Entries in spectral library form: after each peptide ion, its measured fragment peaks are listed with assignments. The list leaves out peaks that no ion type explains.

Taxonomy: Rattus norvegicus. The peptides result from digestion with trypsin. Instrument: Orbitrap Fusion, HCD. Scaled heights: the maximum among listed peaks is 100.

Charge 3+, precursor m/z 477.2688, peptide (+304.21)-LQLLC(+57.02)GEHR
175.119 35 y1
295.151 8 y2-NH3
305.214 24 whole tag
312.178 36 y2
390.304 14 a1
418.299 73 b1
498.242 24 y4
518.362 9 a2
546.357 100 b2
631.446 10 a3
641.246 7 y5-NH3
658.273 55 y5
659.441 33 b3
771.356 19 y6
884.441 6 y7
Match confidence: near certain

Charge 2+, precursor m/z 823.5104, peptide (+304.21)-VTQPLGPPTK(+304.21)
268.165 6 PLG internal
305.214 30 whole tag
376.288 36 a1
404.283 78 b1
451.320 28 y1
487.320 9 b2-H2O
505.331 40 b2
552.368 8 y2
605.394 19 a3
615.379 21 b3-H2O
633.389 87 b3
649.421 30 y3
730.442 8 b4
746.474 100 y4
803.495 67 y5
815.532 9 a5
843.526 23 b5
900.548 28 b6
916.579 8 y6
1013.632 57 y7
1124.666 5 y8-NH3
1242.739 6 y9
Match confidence: near certain